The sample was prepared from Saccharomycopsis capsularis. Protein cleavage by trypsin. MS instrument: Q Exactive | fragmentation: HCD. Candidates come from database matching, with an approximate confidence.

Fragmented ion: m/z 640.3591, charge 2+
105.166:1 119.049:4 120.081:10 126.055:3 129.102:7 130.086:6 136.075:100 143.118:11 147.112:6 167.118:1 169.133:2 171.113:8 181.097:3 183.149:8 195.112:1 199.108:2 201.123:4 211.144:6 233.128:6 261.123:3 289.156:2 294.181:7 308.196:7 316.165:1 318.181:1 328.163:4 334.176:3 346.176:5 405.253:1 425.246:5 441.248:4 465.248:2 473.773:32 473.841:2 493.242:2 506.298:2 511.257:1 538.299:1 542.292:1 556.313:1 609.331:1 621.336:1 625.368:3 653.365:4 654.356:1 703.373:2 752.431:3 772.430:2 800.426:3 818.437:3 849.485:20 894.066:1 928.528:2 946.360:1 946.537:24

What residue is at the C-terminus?
Residue: lysine (K).

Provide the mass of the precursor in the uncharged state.
Computed: 1278.704 Da. Method: (m/z − 1.00728) × 2.

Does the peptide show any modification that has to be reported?
No modification to report.

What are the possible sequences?
GLYPPIPTFFK 99%

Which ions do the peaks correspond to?
120.081 Imm-F, 129.102 y1-H2O, 130.086 y1-NH3, 136.075 Imm-Y, 143.118 a2, 147.112 y1, 167.118 internal PP-CO, 171.113 b2, 181.097 internal PT-H2O, 183.149 internal PI-CO, 195.112 internal PP, 199.108 internal PT, 211.144 internal PI, 233.128 internal YP-CO, 261.123 internal YP, 294.181 y2, 308.196 internal PPI, 316.165 b3-H2O, 328.163 internal PTF-H2O, 334.176 b3, 346.176 internal PTF, 425.246 y7^2, 441.248 y3, 473.773 y8^2, 493.242 internal PTFF, 506.298 internal PPIPT, 542.292 y4, 556.313 internal PIPTF, 621.336 y5-H2O, 653.365 internal PPIPTF, 752.431 y6, 849.485 y7, 928.528 y8-H2O, 946.537 y8

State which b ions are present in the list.
b2 and b3.

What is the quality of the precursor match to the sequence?
By calculation the m/z is 640.3579, which means an error of +1.9 ppm.

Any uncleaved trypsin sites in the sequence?
There are none.